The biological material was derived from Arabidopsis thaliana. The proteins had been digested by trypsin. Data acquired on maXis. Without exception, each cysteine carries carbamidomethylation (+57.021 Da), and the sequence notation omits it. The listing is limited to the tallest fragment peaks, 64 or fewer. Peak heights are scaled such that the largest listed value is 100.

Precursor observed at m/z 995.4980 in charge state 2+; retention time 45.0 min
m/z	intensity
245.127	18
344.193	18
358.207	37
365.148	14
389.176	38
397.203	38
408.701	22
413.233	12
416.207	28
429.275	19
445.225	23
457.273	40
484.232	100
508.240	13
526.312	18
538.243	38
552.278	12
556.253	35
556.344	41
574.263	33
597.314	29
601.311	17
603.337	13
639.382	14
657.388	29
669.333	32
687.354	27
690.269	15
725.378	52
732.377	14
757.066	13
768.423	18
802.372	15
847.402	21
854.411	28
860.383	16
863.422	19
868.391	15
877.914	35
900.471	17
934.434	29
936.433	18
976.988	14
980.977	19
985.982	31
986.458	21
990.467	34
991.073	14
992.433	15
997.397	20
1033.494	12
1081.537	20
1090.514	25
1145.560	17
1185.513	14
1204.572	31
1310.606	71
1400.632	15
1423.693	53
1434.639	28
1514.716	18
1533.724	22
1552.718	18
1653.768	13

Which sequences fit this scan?
1) VPFIVTENGVSDETDVIR [fairly confident]

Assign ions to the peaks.
* 344.19 = b3
* 457.27 = b4
* 556.34 = b5
* 603.34 = y5
* 639.38 = b6-H2O
* 657.39 = b6
* 732.38 = y6
* 768.42 = b7-H2O
* 847.40 = y7
* 900.47 = b8
* 934.43 = y8
* 1033.49 = y9
* 1090.51 = y10
* 1204.57 = y11
* 1434.64 = y13
* 1533.72 = y14

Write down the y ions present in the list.
y5, y6, y7, y8, y9, y10, y11, y13 and y14.